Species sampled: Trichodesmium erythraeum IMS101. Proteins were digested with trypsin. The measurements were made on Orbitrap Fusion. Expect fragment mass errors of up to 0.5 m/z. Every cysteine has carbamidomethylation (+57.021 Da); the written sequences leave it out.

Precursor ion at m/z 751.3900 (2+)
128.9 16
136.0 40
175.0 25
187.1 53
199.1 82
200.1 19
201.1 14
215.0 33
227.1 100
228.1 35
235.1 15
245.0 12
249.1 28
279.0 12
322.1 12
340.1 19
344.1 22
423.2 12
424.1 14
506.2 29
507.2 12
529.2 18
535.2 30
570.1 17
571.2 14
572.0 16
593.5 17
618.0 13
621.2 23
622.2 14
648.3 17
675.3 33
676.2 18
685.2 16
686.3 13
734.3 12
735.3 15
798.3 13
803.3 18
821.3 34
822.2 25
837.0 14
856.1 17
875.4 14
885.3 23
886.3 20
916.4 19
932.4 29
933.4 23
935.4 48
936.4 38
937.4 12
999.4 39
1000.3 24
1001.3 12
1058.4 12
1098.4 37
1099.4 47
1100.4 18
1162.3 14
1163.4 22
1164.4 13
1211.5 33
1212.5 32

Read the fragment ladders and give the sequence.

The precursor ion at m/z 751.3900 carries charge 2+, so its neutral mass is 1500.765 Da.

y-ion ladder, read starting at the C-terminus, from H2O plus a proton (19.018):
y1 175.0: +156.0 = R
y3 423.2: +248.2 = tentatively F + T, or M(+15.99) + T, order unknown
y4 570.1: +146.9 = possibly F, or M(+15.99)
y5 685.2: +115.1 = D
y6 798.3: +113.1 = L/I
y7 885.3: +87.0 = S
y8 999.4: +114.1 = N
y9 1162.3: +162.9 = Y
How far from the last y ion to MH+? 339.5 = a gap, left open

b ions read from the N-terminal end; the starting point is a proton (1.007):
b2 227.1: +226.1 = tentatively E + P, or L/I + L/I, order unknown
b3 340.1: +113.0 = L/I
b? 932.4: +592.3 = a gap, left open

Combined: [226.1]LYNSLD[146.9][248.2]R. These steps give only the mass of each gap. Any L could be I.

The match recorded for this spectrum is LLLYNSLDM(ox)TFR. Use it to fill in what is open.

Gap 226.1 -> LL (226.168)
Gap 146.9 -> M(ox) (147.035)
Gap 248.2 -> TF (248.116)
Total: 1500.765 Da calculated, 1500.765 Da from the precursor.

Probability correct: 0.99
Matched peaks: 136.0 is Imm-Y | 175.0 is y1 | 199.1 is a2 | 227.1 is b2 | 322.1 is y2 or b3-H2O | 340.1 is b3 | 423.2 is y3 | 570.1 is y4 | 685.2 is y5 | 798.3 is y6 | 885.3 is y7 | 932.4 is b8 | 999.4 is y8 | 1000.3 is y8 M+1 | 1162.3 is y9